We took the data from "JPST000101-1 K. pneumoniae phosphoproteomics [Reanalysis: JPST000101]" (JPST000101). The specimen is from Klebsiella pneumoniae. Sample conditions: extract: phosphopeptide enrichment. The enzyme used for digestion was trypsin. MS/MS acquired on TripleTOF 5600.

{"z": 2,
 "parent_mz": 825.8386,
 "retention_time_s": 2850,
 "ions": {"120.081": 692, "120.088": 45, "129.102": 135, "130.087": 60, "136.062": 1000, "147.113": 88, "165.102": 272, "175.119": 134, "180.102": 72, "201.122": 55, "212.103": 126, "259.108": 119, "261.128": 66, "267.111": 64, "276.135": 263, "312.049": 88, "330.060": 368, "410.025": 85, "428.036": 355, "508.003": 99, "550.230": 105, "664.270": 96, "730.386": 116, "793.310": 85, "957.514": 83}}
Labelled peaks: 120.081: Imm-F | 129.102: y(1)-H2O | 130.087: y(1)-NH3 | 147.113: y(1) | 259.108: b(2)-NH3 | 276.135: b(2) | 550.230: y(4) | 664.270: y(5) | 793.310: y(6)
Sequence: FQQC[Carbamidomethyl]FFENC[Carbamidomethyl]QDK
Probability: 90%
Alternative assignments: -
Mods: carbamidomethylation on C4 and carbamidomethylation on C9 | Molecular formula: C71H99N19O23S2 | Monoisotopic mass: 1649.6603 Da | Backbone bonds with an ion: 5 of 11 | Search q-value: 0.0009 | Residues whose order the peaks leave open: F1-Q2, Q3-F6, C9-D11